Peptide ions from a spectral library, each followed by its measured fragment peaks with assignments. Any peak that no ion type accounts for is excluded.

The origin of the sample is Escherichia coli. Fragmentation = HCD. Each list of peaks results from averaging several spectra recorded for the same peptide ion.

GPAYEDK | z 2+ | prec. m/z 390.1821
127.085 999 a2+
129.101 270 y1-H2O+
130.085 165 y1-NH3+
136.074 199 imm. Y
141.100 117 int PA-CO
147.111 315 y1+
155.080 476 b2+
169.095 89 int PA
198.122 37 a3+
207.110 320 int AY-CO
208.111 29 int AY-CO isotope
226.116 217 b3+
227.064 24 int ED-H2O
235.105 200 int AY
244.127 82 y2-H2O+
245.074 30 int ED
245.110 46 y2-NH3+
262.137 801 y2+
265.115 57 int YE-CO
293.111 70 int YE
332.156 35 int PAY
361.668 270 y6++
364.146 49 int AYE
373.168 574 y3-H2O+
408.136 92 int YED
461.201 23 int PAYE
479.173 67 int AYED
536.229 18 y4-H2O+
554.240 445 y4+
576.226 35 int PAYED
607.268 27 y5-H2O+
625.276 918 y5+
722.334 19 y6+
Confidence in the match: 98%

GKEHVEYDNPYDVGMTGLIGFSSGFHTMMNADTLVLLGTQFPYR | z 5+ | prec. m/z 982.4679
376.149 51 int PYD
435.236 158 y3+
551.295 26 b5+
582.304 262 y4+
710.361 84 y5+
724.307 183 b12++
773.845 197 b13++
802.355 77 b14++
811.408 212 y6+
850.416 111 y7-H2O+
867.875 73 b15++
868.431 999 y7+
918.398 91 b16++
946.909 93 b17++
963.505 91 y8-H2O+
964.488 30 y8-NH3+
1003.455 139 b18++
1003.945 190 b18++ isotope
1059.992 195 b19++
1072.473 68 b9+
1076.574 54 y9-H2O+
1088.500 102 b20++
1094.601 215 y9+
1162.037 53 b21++
1193.661 67 y10+
1201.536 55 b33+++
1206.600 54 y21++
1366.660 88 b38+++
1447.619 30 b12+
1546.689 29 b13+
Confidence in the match: 99%

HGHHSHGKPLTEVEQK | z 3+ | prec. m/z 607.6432
129.102 829 y1-H2O+
130.086 277 y1-NH3+
147.113 364 y1+
167.093 122 a2+
183.149 213 int PL-CO
186.124 204 int GK
195.088 747 b2+
211.144 126 int PL
231.098 73 int TE
257.161 218 y2-H2O+
258.145 373 y2-NH3+
275.125 107 int HH
275.171 230 y2+
312.192 73 int PLT
314.136 541 b3-H2O+
323.183 153 int HGK
332.146 165 b3+
338.146 84 b6-H2O++
347.152 104 b6++
375.663 119 b7++
386.203 181 y3-H2O+
404.214 111 y3+
410.215 92 int SHGK
430.705 156 b8-H2O++
439.710 667 b8++
441.207 81 a4+
441.236 158 int PLTE
469.206 177 b4+
472.259 214 y8++
503.282 158 y4+
538.227 129 b5-H2O+
540.303 125 int PLTEV
544.778 80 b10++
601.640 100 precursor-H2O+++
601.971 136 precursor-NH3+++
632.325 100 y5+
633.343 71 y11++
650.819 78 b12-H2O++
659.823 168 b12++
669.345 134 int PLTEVE
675.286 102 b6-H2O+
693.295 157 b6+
709.357 147 b13++
733.373 357 y6+
745.391 105 y13++
750.317 111 b7+
764.873 69 b14-H2O++
773.879 199 b14++
813.921 105 y14++
842.432 130 y15++
846.457 153 y7+
878.412 257 b8+
943.509 999 y8+
1128.627 105 y10+
Confidence in the match: 99%

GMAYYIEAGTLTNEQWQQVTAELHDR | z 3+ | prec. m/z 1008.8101
228.136 207 int QV
235.110 161 int AY
260.108 931 b3+
290.148 265 y2+
299.141 172 int YY-CO
327.136 221 int YY
395.177 315 a4+
398.173 170 int AYY
423.172 348 b4+
427.208 449 y3+
540.294 492 y4+
558.242 241 a5+
586.237 217 b5+
669.336 370 y5+
699.322 130 b6+
740.375 402 y6+
841.422 999 y7+
877.426 131 y14++
927.946 241 y15++
940.490 490 y8+
984.492 258 y16++
1035.013 179 y17++
1055.017 177 y18-NH3++
1063.523 567 y18++
1068.547 589 y9+
1090.531 248 y19-NH3++
1099.046 441 y19++
1154.565 253 y20-H2O++
1163.570 514 y20++
1196.608 586 y10+
1211.600 233 y21-NH3++
1220.111 492 y21++
1301.637 297 y22++
1382.691 594 y11+
1510.744 301 y12+
1753.841 287 y14+
1854.879 271 y15+
Confidence in the match: 99%